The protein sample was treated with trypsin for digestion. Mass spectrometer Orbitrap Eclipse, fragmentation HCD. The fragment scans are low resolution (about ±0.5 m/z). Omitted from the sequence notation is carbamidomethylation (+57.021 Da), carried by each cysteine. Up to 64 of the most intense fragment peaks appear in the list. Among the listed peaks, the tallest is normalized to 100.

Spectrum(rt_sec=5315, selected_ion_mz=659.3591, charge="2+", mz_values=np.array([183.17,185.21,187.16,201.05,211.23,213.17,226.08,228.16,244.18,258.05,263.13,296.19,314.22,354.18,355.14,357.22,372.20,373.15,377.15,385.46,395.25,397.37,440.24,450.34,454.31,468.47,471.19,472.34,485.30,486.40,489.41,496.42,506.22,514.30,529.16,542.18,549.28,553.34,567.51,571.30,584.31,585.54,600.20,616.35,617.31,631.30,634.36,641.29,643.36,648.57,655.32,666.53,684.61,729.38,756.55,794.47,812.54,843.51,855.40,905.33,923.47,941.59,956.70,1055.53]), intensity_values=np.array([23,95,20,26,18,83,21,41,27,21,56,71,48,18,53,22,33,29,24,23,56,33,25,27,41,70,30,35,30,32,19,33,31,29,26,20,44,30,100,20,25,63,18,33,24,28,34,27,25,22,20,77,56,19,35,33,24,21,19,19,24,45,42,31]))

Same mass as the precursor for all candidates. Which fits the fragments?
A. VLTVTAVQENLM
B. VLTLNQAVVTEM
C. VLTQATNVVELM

A (VLTVTAVQENLM). Matched b and y fragment ions: 13 for A, 2 for B and 4 for C.

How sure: 99%
Explained peaks:
185.21  a2
213.17  b2
296.19  b3-H2O
585.54  b6
395.25  b4-H2O
263.13  y2
684.61  b7
314.22  b3
941.59  b9
634.36  y5
496.42  b5-H2O
486.40  a5
506.22  y4
1055.53  b10
514.30  b5
377.15  y3
812.54  b8